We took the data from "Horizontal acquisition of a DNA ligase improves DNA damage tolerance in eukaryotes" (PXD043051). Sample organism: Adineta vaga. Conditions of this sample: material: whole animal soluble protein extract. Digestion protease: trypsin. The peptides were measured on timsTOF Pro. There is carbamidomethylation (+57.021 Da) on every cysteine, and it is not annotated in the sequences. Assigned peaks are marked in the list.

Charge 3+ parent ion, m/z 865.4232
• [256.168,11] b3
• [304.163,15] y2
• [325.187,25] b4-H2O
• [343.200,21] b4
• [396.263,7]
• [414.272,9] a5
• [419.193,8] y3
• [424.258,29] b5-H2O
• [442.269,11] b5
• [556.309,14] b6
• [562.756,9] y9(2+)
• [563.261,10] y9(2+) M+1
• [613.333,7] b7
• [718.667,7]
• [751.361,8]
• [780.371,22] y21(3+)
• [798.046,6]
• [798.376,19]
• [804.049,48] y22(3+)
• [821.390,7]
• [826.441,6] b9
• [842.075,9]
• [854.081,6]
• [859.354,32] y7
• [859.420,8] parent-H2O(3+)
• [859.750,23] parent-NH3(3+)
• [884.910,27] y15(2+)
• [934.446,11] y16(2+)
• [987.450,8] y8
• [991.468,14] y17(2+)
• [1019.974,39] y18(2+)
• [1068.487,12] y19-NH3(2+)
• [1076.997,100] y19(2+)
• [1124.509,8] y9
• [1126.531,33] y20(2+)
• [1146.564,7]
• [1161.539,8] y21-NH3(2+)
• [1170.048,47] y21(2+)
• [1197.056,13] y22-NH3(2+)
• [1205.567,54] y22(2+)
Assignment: AIASVNGNVETLSVDHKPNNDDER
Chance of being right: 99%
PTMs: none
Theoretical neutral mass: 2593.2368 Da
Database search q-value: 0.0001
Stretches of unproven order: A1-I2, E10-D15, P18-D21, E23-R24